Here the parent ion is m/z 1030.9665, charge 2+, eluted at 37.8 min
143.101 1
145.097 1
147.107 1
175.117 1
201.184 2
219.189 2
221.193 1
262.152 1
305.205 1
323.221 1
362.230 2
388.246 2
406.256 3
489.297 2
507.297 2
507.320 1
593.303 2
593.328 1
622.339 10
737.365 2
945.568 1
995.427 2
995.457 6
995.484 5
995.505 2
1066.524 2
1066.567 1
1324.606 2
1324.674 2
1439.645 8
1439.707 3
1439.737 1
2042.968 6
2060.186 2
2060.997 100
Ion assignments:
y1 +R 175.12
y2 +S 262.15
y5 +SMI 593.30
y11 1324.61
b1 +(itraq8)-T 406.26
b3 +TN(deam) 622.34
b4 +D 737.37
b2-H2O 489.30
Candidate: (itraq8)-TTN(deam)DIN(deam)DSWDSMISR
Certainty: 0.45
Competing matches: (itraq8)-TTN(deam)DINDSWDSMISR as its M+1 isotope (confidence 0.35)
Either deamidation, or the instrument picked a heavier isotope.
Observed mass: 2059.918 Da

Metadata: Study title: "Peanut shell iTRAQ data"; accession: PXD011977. The biological source of the sample is Arachis hypogaea. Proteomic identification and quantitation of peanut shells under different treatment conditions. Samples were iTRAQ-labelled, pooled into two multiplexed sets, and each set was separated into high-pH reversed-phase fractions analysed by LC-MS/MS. Sample details: run type: fraction series; material: shell; extract: high-pH reversed-phase peptide fraction; itraq channels: mixed treatment conditions. Enzyme: trypsin. The spectra were recorded on TripleTOF 5600.